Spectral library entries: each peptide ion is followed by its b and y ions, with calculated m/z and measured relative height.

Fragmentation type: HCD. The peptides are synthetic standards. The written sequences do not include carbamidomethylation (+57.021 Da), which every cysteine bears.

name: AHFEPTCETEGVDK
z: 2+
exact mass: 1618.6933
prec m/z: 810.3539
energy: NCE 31
m/z	norm. int.	annotation
147.113	6	y1
209.103	100	b2
262.140	13	y2
356.172	46	b3
361.208	2	y3
418.230	13	y4
485.214	21	b4
547.272	6	y5
568.250	2	y10²⁺
648.320	8	y6
774.835	7	y13²⁺
777.362	3	y7
843.345	1	b7
937.393	5	y8
972.388	2	b8
1038.441	3	y9
1135.494	46	y10
1202.478	1	b10
1259.500	3	b11
1264.536	12	y11
1358.568	2	b12
1411.605	23	y12
1473.595	1	b13

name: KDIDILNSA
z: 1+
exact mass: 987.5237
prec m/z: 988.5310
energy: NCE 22
m/z	norm. int.	annotation
291.130	4	y3
357.213	8	b3
472.240	31	b4
517.298	6	y5
585.324	70	b5
632.325	4	y6
698.408	100	b6
745.409	6	y7
812.451	52	b7
899.483	70	b8

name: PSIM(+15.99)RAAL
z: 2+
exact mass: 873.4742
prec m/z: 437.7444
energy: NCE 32
m/z	norm. int.	annotation
132.102	13	y1
185.092	44	b2
203.139	6	y2
298.176	4	b3
301.160	8	b5²⁺
336.679	13	b6²⁺
345.702	2	y6²⁺
372.197	15	b7²⁺
430.277	10	y4
577.313	33	y5
601.313	2	b5
672.350	2	b6
690.397	38	y6
743.387	6	b7
777.429	100	y7

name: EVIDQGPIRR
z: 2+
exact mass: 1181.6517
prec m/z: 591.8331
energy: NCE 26
m/z	norm. int.	annotation
175.119	7	y1
229.118	5	b2
363.722	100	y6²⁺
421.236	3	y7²⁺
457.229	2	b4
477.778	3	y8²⁺
527.312	10	y9²⁺
598.378	1	y5
726.437	3	y6
1008.547	5	b9

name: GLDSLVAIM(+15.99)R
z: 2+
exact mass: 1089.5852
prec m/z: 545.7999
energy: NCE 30
m/z	norm. int.	annotation
171.113	32	b2
175.119	5	y1
286.140	18	b3
322.154	7	y2
373.172	18	b4
435.238	18	y3
486.256	11	b5
506.276	67	y4
585.324	3	b6
605.344	100	y5
656.361	2	b7
718.428	19	y6
805.460	24	y7
920.487	39	y8